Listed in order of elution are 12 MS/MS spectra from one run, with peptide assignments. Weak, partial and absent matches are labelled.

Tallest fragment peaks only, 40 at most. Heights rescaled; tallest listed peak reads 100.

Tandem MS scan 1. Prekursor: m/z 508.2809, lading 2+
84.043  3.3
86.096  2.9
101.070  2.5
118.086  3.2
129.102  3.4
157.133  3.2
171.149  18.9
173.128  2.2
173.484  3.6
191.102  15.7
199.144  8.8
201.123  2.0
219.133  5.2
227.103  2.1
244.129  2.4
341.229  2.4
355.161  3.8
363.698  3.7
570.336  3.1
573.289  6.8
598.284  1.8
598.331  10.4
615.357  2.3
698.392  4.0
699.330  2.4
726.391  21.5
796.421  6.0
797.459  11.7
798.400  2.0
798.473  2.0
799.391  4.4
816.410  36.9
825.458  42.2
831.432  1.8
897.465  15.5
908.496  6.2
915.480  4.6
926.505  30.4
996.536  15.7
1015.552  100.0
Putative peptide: ALRQEQVTA
Estimated probability: 99%
Fragment assignments: 84.04 = immonium E-H2O; 86.10 = immonium L/I; 101.07 = immonium Q; 157.13 = a2; 191.10 = y2; 341.23 = b3; 363.70 = b6++; 570.34 = a5; 598.33 = b5; 698.39 = a6; 726.39 = b6; 797.46 = a7; 825.46 = b7; 831.43 = y7; 908.50 = b8-H2O; 926.51 = b8; 1015.55 = precursor

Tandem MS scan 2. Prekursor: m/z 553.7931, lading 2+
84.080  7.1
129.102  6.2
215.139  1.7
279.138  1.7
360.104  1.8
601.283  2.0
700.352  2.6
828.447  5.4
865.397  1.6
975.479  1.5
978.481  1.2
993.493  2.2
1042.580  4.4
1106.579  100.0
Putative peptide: KLDEDVKM[Oxidation]I
Estimated probability: 90%
Fragment assignments: 84.08 = immonium K-NH3; 215.14 = y2-CH4SO; 279.14 = y2; 601.28 = b5; 700.35 = b6; 828.45 = b7; 865.40 = y7; 975.48 = b8; 978.48 = y8; 1106.58 = precursor

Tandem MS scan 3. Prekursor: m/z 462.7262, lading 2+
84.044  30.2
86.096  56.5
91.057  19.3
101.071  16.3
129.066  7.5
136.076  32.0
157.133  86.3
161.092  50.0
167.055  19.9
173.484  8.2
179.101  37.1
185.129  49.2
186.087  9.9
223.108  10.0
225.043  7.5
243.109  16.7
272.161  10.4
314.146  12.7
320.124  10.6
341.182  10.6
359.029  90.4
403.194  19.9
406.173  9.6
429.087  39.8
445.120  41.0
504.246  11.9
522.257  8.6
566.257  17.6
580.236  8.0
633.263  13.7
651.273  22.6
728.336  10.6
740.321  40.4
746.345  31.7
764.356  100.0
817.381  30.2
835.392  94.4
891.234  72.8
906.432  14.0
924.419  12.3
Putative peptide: ALSSYGGQAA
Estimated probability: 99%
Fragment assignments: 84.04 = immonium Q-NH3; 86.10 = immonium L/I; 101.07 = immonium Q; 136.08 = immonium Y; 157.13 = a2; 161.09 = y2; 185.13 = b2; 186.09 = GQ internal; 243.11 = GGQ internal; 272.16 = b3; 314.15 = GGQA internal; 341.18 = b4-H2O; 403.19 = y5; 406.17 = YGGQ internal; 504.25 = b5-H2O; 522.26 = b5; 566.26 = y6; 740.32 = y8; 746.35 = b8-H2O; 764.36 = b8; 817.38 = b9-H2O; 835.39 = b9

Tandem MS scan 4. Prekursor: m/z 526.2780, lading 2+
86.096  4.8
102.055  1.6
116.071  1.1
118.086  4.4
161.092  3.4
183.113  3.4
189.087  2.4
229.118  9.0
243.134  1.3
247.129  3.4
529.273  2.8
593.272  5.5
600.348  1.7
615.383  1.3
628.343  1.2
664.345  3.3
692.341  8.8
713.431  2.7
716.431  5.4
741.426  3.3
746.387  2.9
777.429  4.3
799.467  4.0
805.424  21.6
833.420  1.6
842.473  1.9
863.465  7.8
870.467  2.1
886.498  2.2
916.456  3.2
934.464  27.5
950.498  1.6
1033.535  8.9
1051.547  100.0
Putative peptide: TSM[Oxidation]TRVIEV
Estimated probability: 99%
Fragment assignments: 86.10 = immonium L/I; 102.06 = immonium E; 118.09 = y1; 161.09 = a2; 189.09 = b2; 229.12 = y2-H2O; 243.13 = IE internal; 247.13 = y2; 529.27 = b5-CH4SO; 593.27 = b5; 615.38 = y5; 628.34 = b6-CH4SO; 664.35 = a6; 692.34 = b6; 716.43 = y6; 741.43 = b7-CH4SO; 777.43 = a7; 799.47 = y7-CH4SO; 805.42 = b7; 863.47 = y7; 870.47 = b8-CH4SO; 886.50 = y8-CH4SO; 916.46 = b8-H2O; 934.46 = b8; 950.50 = y8; 1051.55 = precursor

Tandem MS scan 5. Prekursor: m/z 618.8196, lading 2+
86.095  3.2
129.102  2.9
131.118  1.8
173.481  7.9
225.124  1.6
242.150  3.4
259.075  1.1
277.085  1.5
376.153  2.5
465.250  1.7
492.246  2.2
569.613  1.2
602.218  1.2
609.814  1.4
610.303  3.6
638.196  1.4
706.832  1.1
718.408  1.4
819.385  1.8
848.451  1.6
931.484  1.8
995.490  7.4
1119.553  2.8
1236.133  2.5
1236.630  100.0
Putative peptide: LQM[Oxidation]EVKPYNV
Estimated probability: 90%
Fragment assignments: 86.10 = immonium L/I; 225.12 = b2-NH3; 242.15 = b2; 492.25 = y4; 609.81 = precursor-H2O++; 610.30 = precursor-NH3++; 848.45 = y7; 995.49 = y8; 1119.55 = b9; 1236.63 = precursor

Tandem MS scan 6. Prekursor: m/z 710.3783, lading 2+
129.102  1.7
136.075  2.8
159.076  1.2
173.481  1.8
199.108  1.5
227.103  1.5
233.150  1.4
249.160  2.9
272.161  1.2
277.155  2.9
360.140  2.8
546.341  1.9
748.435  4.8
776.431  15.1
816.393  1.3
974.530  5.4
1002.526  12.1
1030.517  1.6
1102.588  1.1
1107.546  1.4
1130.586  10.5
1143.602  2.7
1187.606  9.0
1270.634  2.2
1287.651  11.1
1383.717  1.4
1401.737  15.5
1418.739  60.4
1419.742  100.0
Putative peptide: YLIRTEPEQGTL
Estimated probability: 99%
Fragment assignments: 136.08 = immonium Y; 233.15 = y2; 249.16 = a2; 272.16 = y3-H2O; 277.16 = b2; 546.34 = b4; 748.44 = a6; 776.43 = b6; 974.53 = a8; 1002.53 = b8; 1030.52 = y9; 1102.59 = a9; 1130.59 = b9; 1143.60 = y10; 1187.61 = b10; 1270.63 = b11-H2O; 1419.74 = precursor

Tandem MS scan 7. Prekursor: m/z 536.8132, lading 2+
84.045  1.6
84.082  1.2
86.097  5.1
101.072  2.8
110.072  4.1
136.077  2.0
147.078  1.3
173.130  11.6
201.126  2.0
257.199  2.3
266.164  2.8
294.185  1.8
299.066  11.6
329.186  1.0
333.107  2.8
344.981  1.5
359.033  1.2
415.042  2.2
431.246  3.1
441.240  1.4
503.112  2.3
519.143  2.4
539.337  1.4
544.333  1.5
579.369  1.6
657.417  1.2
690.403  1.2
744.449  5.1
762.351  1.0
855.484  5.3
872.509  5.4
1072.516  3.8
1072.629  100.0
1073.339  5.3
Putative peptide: SLQSIIHKF
Estimated probability: 99%
Fragment assignments: 84.05 = immonium Q-NH3; 84.08 = immonium K-NH3; 86.10 = immonium L/I; 101.07 = immonium Q; 110.07 = immonium H; 173.13 = a2; 201.13 = b2; 294.19 = y2; 329.19 = b3; 431.25 = y3; 544.33 = y4; 657.42 = y5; 744.45 = y6; 855.48 = y7-NH3; 872.51 = y7; 1072.63 = precursor

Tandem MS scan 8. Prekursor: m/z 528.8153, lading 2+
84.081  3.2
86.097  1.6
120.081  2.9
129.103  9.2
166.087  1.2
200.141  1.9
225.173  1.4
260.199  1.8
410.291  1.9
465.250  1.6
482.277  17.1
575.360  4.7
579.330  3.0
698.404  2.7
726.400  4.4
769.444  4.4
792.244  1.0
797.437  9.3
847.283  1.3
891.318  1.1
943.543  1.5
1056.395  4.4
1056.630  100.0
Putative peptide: RLPDPFAKI
Estimated probability: 99%
Fragment assignments: 84.08 = immonium K-NH3; 86.10 = immonium L/I; 120.08 = immonium F; 260.20 = y2; 465.25 = b4-NH3; 482.28 = b4; 575.36 = y5; 579.33 = b5; 698.40 = a6; 726.40 = b6; 769.44 = a7; 797.44 = b7; 1056.63 = precursor

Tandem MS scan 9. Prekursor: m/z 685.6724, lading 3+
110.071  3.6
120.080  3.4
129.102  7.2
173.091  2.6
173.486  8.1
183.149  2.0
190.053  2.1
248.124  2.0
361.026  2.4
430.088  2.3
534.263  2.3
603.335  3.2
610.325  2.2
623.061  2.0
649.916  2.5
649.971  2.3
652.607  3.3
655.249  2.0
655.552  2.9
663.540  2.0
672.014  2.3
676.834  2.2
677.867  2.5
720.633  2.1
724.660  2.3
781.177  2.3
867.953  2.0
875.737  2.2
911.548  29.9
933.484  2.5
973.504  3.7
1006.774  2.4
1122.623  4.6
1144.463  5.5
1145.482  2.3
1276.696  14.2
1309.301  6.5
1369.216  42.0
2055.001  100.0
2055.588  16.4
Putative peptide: [Acetyl]-M[Oxidation]MEELHSLDPRRQELL
Estimated probability: 60%
Fragment assignments: 110.07 = immonium H; 190.05 = b1; 867.95 = y14++; 911.55 = y7; 933.48 = y15++; 1122.62 = y9-NH3; 1144.46 = b9; 2055.00 = precursor

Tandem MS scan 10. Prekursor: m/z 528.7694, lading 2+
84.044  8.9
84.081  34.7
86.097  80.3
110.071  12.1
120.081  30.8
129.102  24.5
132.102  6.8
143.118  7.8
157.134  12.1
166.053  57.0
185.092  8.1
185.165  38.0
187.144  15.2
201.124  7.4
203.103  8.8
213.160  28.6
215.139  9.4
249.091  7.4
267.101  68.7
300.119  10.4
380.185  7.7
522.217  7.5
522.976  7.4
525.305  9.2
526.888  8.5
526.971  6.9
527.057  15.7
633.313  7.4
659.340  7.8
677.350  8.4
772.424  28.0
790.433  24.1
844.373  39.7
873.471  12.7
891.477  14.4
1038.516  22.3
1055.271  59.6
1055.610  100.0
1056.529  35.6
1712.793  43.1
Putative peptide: VLFTDTITM[Oxidation]
Estimated probability: 99%
Fragment assignments: 86.10 = immonium L/I; 120.08 = immonium F; 166.05 = y1; 185.17 = a2; 187.14 = TI-CO internal; 203.10 = y2-CH4SO; 213.16 = b2; 215.14 = TI internal; 249.09 = y2-H2O; 267.10 = y2; 380.19 = y3; 633.31 = y6-CH4SO; 659.34 = b6-H2O; 677.35 = b6; 772.42 = b7-H2O; 790.43 = b7; 844.37 = y7; 873.47 = b8-H2O; 891.48 = b8; 1056.53 = precursor

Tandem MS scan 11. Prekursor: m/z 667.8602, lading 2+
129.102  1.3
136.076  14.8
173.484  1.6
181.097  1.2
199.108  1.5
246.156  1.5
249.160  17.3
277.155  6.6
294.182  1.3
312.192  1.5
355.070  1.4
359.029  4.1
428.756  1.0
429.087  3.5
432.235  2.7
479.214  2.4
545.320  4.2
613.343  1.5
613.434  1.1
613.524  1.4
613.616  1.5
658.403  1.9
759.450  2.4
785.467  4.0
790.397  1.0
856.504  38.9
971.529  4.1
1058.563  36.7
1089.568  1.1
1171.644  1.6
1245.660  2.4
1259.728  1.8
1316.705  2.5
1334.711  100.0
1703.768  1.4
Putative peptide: YISDPTILWRA
Estimated probability: 99%
Fragment assignments: 136.08 = immonium Y; 181.10 = PT-H2O internal; 199.11 = PT internal; 246.16 = y2; 249.16 = a2; 277.16 = b2; 294.18 = PTI-H2O internal; 312.19 = PTI internal; 428.76 = y7++; 432.24 = y3; 479.21 = b4; 545.32 = y4; 658.40 = y5; 759.45 = y6; 790.40 = b7; 856.50 = y7; 971.53 = y8; 1058.56 = y9; 1089.57 = b9; 1171.64 = y10; 1245.66 = b10; 1334.71 = precursor

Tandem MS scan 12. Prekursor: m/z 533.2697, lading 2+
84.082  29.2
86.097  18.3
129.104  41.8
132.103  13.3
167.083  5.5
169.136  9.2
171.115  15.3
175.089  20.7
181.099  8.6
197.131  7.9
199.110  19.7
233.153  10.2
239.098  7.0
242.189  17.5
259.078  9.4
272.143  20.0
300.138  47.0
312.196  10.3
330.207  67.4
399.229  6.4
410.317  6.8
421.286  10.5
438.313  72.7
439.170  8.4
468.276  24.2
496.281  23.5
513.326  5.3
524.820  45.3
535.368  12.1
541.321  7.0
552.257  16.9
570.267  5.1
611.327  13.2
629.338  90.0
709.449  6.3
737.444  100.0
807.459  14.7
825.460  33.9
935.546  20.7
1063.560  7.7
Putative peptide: [Gln->pyro-Glu]-QM[Oxidation]PTLPPPSV
Estimated probability: 90%
Fragment assignments: 86.10 = immonium L/I; 259.08 = b2; 399.23 = y4; 439.17 = b4-H2O; 496.28 = y5; 552.26 = b5-H2O; 570.27 = b5

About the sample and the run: This one is from Homo sapiens. A protease was not used on the sample before the peptides were measured. The instrument in this experiment was Orbitrap Fusion.